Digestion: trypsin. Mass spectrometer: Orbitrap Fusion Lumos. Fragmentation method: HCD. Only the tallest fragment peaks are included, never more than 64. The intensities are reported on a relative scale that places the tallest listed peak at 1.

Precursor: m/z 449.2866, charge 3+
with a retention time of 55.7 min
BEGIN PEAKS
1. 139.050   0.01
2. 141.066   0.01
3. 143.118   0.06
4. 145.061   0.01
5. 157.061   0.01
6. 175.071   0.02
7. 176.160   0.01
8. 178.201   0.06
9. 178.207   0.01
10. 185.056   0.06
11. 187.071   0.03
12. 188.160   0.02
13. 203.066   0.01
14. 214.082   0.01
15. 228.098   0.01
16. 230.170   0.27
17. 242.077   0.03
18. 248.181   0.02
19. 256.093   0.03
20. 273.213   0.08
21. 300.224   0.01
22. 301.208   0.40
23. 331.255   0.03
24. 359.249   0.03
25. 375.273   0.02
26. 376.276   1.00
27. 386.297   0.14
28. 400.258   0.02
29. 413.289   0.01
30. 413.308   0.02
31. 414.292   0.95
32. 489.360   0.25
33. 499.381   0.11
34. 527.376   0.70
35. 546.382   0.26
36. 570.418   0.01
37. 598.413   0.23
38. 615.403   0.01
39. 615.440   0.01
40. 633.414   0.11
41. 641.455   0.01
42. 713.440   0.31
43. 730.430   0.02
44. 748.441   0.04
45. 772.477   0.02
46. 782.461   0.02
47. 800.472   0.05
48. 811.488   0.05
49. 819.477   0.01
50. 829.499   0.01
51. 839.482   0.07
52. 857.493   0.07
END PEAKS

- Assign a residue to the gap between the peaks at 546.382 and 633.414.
  Observed difference: 87.032. Matching residue: serine (S). Residue mass: 87.032.

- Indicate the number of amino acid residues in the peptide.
  Residues: 9.

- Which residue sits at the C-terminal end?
  Residue: lysine (K).

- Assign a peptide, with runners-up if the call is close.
  [TMT6plex]-ALIADSGLK[TMT6plex]
Confidence: very high, 99%

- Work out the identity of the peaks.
  internal-SG = 145.061, internal-DS-CO = 175.071, internal-DS-H2O = 185.056, internal-AD = 187.071, internal-DS = 203.066, tag ion = 230.170, a1 = 273.213, b1 = 301.208, y1-NH3 = 359.249, y1 = 376.276, a2 = 386.297, b2 = 414.292, y2 = 489.360, a3 = 499.381, b3 = 527.376, y3 = 546.382, a4 = 570.418, b4 = 598.413, y4-H2O = 615.403, y4 = 633.414, b5 = 713.440, y5-H2O = 730.430, y5 = 748.441, a6 = 772.477, b6-H2O = 782.461, b6 = 800.472, y6 = 819.477, a7 = 829.499, b7-H2O = 839.482, b7 = 857.493

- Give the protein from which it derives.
  Succinate--CoA ligase [ADP-forming] subunit beta, mitochondrial (Sucla2, Q9Z2I9), residues 418 to 426.

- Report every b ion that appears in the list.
  b1, b2, b3, b4, b5, b6 and b7.